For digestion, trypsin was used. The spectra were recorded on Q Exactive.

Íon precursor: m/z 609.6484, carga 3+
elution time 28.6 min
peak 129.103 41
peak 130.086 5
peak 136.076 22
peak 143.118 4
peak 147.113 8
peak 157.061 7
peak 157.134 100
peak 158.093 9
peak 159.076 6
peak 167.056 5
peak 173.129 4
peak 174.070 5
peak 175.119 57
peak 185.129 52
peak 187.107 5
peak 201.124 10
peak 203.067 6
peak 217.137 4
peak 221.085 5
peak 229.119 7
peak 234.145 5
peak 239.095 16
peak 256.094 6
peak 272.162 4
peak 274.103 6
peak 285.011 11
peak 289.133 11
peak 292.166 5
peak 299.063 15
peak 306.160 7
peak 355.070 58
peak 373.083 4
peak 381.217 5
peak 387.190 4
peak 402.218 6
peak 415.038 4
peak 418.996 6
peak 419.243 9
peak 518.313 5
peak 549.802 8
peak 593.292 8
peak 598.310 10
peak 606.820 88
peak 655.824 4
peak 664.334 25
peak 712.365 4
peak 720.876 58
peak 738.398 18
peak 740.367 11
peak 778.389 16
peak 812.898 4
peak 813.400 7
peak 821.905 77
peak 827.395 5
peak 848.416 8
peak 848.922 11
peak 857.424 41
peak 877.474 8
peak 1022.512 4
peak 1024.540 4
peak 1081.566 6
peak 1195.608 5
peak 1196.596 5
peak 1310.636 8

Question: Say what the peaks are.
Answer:
a2	157.134
y10(2+)	606.820
y14(2+)	821.905
y12(2+)	720.876
y1	175.119
b2	185.129
y15(2+)	857.424
y11(2+)	664.334
imm(Y)	136.076
y6	738.398
y13(2+)	778.389
y2-NH3	289.133
y15-H2O(2+)+i	848.922
internal DI-CO	201.124
y10-NH3(2+)	598.310
y1-NH3	158.093
y3	419.243
y15-H2O(2+)	848.416
y9(2+)	549.802
y7-NH3	877.474
y11-NH3	1310.636
y14-NH3(2+)	813.400
y2	306.160
internal DI	229.119
y9-NH3	1081.566
internal SD	203.067
internal AS	159.076
y3-NH3	402.218
internal ASD	274.103
internal ASD-H2O	256.094
y10-NH3	1195.608
y4	518.313
y14-H2O(2+)	812.898
b4	387.190
y11-NH3(2+)	655.824
b3	272.162
y12-NH3(2+)	712.365
y8-NH3	1024.540

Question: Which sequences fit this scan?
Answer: LASDIDNGFRGYVLMR (prob. 0.99)

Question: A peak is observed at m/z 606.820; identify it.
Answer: m/z 606.820 is assigned as y10(2+), that is, the last 10 residues (NGFRGYVLMR), charge 2+.